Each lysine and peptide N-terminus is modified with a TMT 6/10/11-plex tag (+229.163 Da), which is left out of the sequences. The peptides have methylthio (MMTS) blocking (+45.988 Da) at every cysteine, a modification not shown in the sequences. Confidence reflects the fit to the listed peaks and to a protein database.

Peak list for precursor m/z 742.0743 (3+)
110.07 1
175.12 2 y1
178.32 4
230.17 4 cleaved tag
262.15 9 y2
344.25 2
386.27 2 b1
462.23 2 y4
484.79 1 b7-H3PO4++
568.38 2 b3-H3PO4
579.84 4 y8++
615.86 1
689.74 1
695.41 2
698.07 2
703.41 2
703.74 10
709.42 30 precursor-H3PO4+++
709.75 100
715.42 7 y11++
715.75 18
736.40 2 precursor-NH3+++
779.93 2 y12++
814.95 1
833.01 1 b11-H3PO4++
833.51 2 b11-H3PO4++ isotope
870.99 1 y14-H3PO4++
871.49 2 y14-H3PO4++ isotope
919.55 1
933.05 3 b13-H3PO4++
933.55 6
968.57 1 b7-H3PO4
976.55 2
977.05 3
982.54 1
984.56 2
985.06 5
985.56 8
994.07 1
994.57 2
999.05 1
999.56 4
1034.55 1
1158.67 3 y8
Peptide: RLS(+79.97)ESLAPIKEAESR
Certainty: 70%
Other candidates: RLSES(+79.97)LAPIKEAESR (prob. 30%)
The peaks do not settle the modification site.
From protein: Erythrocyte membrane protein band 4.1 like 3 (Epb41l3, A0A5F8MPE1)
Location: 654-668
Taxon: Mus musculus

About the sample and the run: This sample is of Mus musculus origin. The digestion used trypsin. Data acquired on Orbitrap Fusion Lumos.